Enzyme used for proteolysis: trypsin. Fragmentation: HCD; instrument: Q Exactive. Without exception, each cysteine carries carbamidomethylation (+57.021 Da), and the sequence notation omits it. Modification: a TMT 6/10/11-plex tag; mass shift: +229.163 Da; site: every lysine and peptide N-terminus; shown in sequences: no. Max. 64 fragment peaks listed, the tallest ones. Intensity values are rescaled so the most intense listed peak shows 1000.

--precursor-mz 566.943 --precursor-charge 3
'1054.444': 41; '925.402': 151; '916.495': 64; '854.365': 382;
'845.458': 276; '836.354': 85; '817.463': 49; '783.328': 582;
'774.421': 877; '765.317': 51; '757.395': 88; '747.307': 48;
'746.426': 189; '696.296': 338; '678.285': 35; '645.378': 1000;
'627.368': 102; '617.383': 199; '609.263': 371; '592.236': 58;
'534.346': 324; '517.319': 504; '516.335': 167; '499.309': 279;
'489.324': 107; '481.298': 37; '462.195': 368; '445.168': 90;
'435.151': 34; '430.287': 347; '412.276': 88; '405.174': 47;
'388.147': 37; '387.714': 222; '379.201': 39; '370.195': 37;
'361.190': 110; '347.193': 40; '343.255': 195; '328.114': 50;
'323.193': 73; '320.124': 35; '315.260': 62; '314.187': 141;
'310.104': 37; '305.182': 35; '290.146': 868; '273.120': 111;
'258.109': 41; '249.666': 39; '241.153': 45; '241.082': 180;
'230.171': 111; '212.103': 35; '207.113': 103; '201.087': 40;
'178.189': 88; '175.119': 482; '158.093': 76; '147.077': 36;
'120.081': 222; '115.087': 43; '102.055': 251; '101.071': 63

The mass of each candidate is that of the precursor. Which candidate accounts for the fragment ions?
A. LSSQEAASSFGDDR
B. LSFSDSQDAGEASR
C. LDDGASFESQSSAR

A - LSSQEAASSFGDDR. Matched b and y ions by option: 17 for A, 3 for B and 2 for C.

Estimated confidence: firm
Ion assignments: 101.071 is imm. Q | 102.055 is imm. E | 120.081 is imm. F | 158.093 is y1-NH3+ | 175.119 is y1+ | 201.087 is internal EA | 230.171 is intact tag | 258.109 is internal QE | 273.120 is y2-NH3+ | 290.146 is y2+ | 315.260 is a1+ | 320.124 is internal FGD | 343.255 is b1+ | 388.147 is y3-NH3+ | 405.174 is y3+ | 412.276 is b2-H2O+ | 430.287 is b2+ | 435.151 is internal FGDD | 445.168 is y4-NH3+ | 462.195 is y4+ | 489.324 is a3+ | 499.309 is b3-H2O+ | 517.319 is b3+ | 592.236 is y5-NH3+ | 609.263 is y5+ | 617.383 is a4+ | 627.368 is b4-H2O+ | 645.378 is b4+ | 678.285 is y6-H2O+ | 696.296 is y6+ | 746.426 is a5+ | 757.395 is b5-NH3+ | 765.317 is y7-H2O+ | 774.421 is b5+ | 783.328 is y7+ | 817.463 is a6+ | 836.354 is y8-H2O+ | 845.458 is b6+ | 854.365 is y8+ | 916.495 is b7+ | 925.402 is y9+ | 1054.444 is y10+